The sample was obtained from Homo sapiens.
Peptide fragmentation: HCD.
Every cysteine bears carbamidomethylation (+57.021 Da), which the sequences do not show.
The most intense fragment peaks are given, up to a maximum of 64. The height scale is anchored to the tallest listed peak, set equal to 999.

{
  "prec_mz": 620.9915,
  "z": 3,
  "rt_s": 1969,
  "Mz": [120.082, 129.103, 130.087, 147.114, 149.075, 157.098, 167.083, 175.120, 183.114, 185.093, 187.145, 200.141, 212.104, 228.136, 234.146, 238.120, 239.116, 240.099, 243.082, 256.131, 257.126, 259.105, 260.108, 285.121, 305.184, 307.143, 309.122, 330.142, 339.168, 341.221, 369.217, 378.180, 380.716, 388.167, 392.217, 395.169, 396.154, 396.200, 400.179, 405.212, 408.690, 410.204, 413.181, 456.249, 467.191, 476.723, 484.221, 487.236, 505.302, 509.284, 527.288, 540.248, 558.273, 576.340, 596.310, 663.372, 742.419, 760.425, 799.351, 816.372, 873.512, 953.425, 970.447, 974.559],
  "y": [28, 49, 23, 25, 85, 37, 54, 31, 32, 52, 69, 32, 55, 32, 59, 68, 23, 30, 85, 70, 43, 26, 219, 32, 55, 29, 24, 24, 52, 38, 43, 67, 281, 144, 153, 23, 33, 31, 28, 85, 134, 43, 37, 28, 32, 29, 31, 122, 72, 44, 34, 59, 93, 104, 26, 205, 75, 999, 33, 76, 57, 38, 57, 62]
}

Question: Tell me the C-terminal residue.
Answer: Lysine, i.e. K.

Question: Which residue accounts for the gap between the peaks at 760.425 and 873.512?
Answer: It works out to 113.087, which fits leucine or isoleucine (L/I) (residue mass 113.084).

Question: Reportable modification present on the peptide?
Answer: No, there is none to report.

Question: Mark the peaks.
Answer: y1-H2O at 129.103, y1-NH3 at 130.087, y1 at 147.114, int PS-CO at 157.098, int PS-H2O at 167.083, int PS at 185.093, int QV-CO at 200.141, int QV at 228.136, y2 at 234.146, int PSA-H2O at 238.120, b2-NH3 at 243.082, int PSA at 256.131, int QQ at 257.126, int SNG at 259.105, b2 at 260.108, y3 at 305.184, int ASNG at 330.142, int LPSA at 369.217, y8++ at 380.716, b3 at 388.167, y4 at 392.217, int PSALS at 456.249, b4 at 487.236, y5 at 505.302, int PSALSA at 527.288, b5 at 558.273, y6 at 576.340, y7 at 663.372, y8-H2O at 742.419, y8 at 760.425, b8-NH3 at 799.351, b8 at 816.372, y9 at 873.512, b10-H2O at 970.447, y10 at 974.559

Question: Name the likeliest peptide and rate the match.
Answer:
#1 MQQVASNGATLPSALSASK, 99%

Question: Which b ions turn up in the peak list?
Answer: b2, b3, b4, b5 and b8.

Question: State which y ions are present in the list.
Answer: y1, y2, y3, y4, y5, y6, y7, y8, y9 and y10.

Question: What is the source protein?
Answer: BAR/IMD domain-containing adapter protein 2 (BAIAP2, Q9UQB8), residues 244 to 262.